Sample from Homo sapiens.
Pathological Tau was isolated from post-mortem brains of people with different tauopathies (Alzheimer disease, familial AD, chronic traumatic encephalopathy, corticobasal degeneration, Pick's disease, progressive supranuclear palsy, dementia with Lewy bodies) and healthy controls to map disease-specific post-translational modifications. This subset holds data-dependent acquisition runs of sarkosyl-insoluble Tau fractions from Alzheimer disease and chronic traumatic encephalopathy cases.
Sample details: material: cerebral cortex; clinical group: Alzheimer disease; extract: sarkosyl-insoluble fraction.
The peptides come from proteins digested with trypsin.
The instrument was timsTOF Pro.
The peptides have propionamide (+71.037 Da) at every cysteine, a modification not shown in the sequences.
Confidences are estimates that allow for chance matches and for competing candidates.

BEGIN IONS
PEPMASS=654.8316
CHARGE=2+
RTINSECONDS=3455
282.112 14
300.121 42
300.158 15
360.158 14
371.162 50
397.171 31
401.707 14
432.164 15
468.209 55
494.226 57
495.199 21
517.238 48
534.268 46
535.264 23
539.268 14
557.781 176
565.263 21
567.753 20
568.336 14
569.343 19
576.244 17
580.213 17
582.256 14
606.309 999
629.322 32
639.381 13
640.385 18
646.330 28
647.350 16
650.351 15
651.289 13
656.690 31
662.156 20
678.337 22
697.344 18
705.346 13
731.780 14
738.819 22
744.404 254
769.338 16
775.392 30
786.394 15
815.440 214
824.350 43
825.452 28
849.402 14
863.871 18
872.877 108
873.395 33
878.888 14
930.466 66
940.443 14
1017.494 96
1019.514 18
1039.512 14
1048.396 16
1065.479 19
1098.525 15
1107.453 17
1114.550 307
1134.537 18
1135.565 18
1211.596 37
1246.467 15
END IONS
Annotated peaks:
- 300.121: internal-PSD
- 397.171: internal-PPSD
- 468.209: internal-PPSDA
- 494.226: b5
- 517.238: y4-NH3
- 534.268: y4
- 557.781: y10 2+
- 565.263: b6
- 606.309: y11 2+
- 646.330: p-NH3 2+
- 647.350: y5
- 744.404: y6
- 775.392: b8
- 815.440: y7
- 930.466: y8
- 1017.494: y9
- 1019.514: b10
- 1114.550: y10
- 1134.537: b11
- 1211.596: y11
Peptide: PPPSDAPLPFDR
Estimated confidence: 99%
Next best: -
Molecular formula: C60H89N15O18
Matched intensity: 73%
Bond coverage: 10 of 11
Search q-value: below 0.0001
From protein: Complement C1q tumor necrosis factor-related protein 5 (C1QTNF5, Q9BXJ0)
Measured neutral mass: 1307.649 Da
Cleavage: one end was not made by the enzyme
Stretches of unproven order: P9-F10